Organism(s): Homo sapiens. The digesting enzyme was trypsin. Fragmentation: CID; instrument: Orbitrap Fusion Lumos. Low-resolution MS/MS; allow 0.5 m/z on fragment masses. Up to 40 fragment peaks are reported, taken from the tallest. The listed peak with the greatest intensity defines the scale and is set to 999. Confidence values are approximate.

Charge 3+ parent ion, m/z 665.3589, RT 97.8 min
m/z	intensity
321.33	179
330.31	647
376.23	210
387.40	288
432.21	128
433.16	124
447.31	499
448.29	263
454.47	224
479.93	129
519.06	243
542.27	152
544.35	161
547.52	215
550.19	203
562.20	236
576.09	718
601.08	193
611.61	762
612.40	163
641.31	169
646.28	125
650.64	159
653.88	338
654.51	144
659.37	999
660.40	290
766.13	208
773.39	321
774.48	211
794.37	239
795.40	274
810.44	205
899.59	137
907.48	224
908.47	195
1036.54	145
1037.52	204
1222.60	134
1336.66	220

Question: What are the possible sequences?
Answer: HEIAVMLLEGGANPDAK(+229.16)
Confidence: confident
Close rivals: none close

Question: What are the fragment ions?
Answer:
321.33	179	unknown
330.31	647	y4++
376.23	210	y1
387.40	288	y5++
432.21	128	unknown
433.16	124	unknown
447.31	499	y2
448.29	263	unknown
454.47	224	b8++
479.93	129	y8++
519.06	243	b9++
542.27	152	unknown
544.35	161	y9++
547.52	215	b10++
550.19	203	b5
562.20	236	y3
576.09	718	b11++
601.08	193	y10++
611.61	762	b12++
612.40	163	unknown
641.31	169	y4-H2O
646.28	125	unknown
650.64	159	unknown
653.88	338	unknown
654.51	144	unknown
659.37	999	y4
660.40	290	y4 M+1
766.13	208	unknown
773.39	321	y5
774.48	211	unknown
794.37	239	b7
795.40	274	unknown
810.44	205	unknown
899.59	137	unknown
907.48	224	b8
908.47	195	unknown
1036.54	145	b9
1037.52	204	unknown
1222.60	134	unknown
1336.66	220	unknown

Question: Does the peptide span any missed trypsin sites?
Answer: The peptide contains none.

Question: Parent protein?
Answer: 26S proteasome non-ATPase regulatory subunit 10 (PSMD10, O75832), residues 119 to 135.